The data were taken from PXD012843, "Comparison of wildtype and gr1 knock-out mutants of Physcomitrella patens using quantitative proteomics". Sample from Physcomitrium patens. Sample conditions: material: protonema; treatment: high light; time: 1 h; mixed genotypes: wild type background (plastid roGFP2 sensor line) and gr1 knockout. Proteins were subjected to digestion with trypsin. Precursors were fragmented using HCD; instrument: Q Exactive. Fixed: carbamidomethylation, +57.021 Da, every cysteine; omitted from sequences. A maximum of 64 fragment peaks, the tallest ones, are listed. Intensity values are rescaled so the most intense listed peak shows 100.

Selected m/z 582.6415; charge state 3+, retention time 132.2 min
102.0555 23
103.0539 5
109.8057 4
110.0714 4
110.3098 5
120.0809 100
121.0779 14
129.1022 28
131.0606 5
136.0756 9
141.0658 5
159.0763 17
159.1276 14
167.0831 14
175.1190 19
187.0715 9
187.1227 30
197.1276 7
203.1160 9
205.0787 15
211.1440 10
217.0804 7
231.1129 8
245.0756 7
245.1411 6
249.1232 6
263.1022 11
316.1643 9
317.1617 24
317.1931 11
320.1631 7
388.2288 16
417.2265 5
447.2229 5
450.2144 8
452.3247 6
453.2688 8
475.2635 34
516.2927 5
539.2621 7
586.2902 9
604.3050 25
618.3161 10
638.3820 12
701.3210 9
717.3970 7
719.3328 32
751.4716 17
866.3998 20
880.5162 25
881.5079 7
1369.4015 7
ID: GEIKPLLEFDESAAAR
P(correct): 0.99
Next best: -
Calculated monoisotopic mass: 1744.8996 Da; Bonds covered: 10 of 15; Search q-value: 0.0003; Protein match: Uncharacterized protein (LOC112279335, A0A2K1KVR2); Residues: 327-342; Taxon: Physcomitrium patens; Order not fixed by the main ion series: G1-E2, I3-L6
Interpreted peaks: 120.08 imm. F, 475.26 y5, 719.33 y7, 604.31 y6, 880.52 b8, 102.06 imm. E, 866.40 y8, 175.12 y1, 751.47 b7, 159.08 a2, 388.23 y4, 638.38 b6, 263.10 FD internal, 317.19 y3, 211.14 PL internal, 187.07 b2, 586.29 y6-H2O, 701.32 y7-H2O, 453.27 PLLE internal, 217.08 ES internal, 245.08 DE internal, 452.32 IKPL internal